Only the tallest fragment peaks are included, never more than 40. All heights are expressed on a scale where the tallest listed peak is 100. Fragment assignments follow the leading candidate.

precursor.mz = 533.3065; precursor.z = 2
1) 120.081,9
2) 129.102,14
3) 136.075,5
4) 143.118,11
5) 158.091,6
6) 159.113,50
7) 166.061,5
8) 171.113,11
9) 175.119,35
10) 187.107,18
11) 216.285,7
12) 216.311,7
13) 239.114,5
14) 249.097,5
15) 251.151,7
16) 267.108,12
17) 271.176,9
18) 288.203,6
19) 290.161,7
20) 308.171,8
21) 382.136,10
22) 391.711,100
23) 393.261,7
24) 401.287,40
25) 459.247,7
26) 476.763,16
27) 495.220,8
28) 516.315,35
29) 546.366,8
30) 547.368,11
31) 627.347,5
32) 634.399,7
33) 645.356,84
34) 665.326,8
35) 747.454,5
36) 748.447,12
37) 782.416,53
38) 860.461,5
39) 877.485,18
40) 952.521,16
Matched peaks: 175.119 = y1, 288.203 = y2, 401.287 = y3, 516.315 = y4, 645.356 = y5, 782.416 = y6, 391.711 = y6(2+), 952.521 = y8, 476.763 = y8(2+), 171.113 = b2, 665.326 = b6, 158.091 = y1-NH3, 271.176 = y2-NH3, 627.347 = y5-H2O, 877.485 = y7-H2O, 143.118 = a2, 239.114 = int(HE-CO), 249.097 = int(HE-H2O), 251.151 = int(IH), 267.108 = int(HE), 308.171 = int(GIH), 382.136 = int(HED), 495.220 = int(IHED)
Putative peptide: IGIHEDILR
Estimated confidence: almost certain
Competing matches: nothing close
Modified residues: none; Chemical formula: C47H80N14O14; Bond coverage: 8 of 8; Stretches of unproven order: none

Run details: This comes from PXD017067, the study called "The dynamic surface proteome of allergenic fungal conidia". Experimental condition: organism: Alternaria alternata; material: resting conidia. Protease used: trypsin. Measured on Q Exactive.